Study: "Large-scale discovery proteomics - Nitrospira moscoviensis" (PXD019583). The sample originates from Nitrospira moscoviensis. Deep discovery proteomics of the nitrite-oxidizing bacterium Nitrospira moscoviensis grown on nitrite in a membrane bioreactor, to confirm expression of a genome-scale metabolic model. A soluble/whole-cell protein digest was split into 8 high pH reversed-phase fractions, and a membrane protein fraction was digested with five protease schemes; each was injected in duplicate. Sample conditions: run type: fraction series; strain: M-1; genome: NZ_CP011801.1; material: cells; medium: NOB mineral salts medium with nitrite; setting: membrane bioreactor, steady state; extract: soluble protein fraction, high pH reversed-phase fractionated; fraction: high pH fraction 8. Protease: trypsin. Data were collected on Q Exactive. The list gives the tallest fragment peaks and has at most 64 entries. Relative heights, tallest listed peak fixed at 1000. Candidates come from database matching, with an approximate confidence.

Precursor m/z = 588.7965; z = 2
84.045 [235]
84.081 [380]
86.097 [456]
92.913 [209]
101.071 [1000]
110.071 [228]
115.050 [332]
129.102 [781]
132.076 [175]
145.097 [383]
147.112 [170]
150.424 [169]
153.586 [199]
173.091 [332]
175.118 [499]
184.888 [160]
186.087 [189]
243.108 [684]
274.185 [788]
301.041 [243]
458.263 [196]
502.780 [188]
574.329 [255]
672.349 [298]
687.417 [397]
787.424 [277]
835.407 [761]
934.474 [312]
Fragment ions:
y1: 175.12
y5: 672.35
y6: 835.41
y7: 934.47
b2: 115.05
b3: 243.11
immonium Q-NH3: 84.05
immonium Q: 101.07
immonium H: 110.07
Peptide: GGQVYFVHNR
Confidence: near certain, 99%
Close rivals: n/a
Modifications: none; Calculated monoisotopic mass: 1175.5836 Da; Error: -4.4 ppm; Intensity explained: 42%; Bond coverage: 5 of 9; Neutral mass: 1175.578 Da